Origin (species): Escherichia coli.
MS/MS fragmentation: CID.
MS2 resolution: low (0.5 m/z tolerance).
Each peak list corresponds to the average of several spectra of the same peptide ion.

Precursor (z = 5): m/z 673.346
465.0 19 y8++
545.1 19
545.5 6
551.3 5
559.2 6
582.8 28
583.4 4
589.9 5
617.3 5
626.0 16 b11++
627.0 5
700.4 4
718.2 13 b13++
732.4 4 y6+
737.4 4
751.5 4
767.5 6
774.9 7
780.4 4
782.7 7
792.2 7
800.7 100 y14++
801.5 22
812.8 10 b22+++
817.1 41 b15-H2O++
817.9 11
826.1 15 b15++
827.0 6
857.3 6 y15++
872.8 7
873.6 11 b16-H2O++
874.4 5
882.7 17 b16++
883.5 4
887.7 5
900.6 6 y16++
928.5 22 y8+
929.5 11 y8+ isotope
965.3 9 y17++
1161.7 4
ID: HHQTYVNNANAALESLPEFANLPVEELITK - 90%
Modified residues: none | Elemental formula: C150H232N40O48 | Monoisotopic mass: 3361.6943 Da | Matched intensity: 61%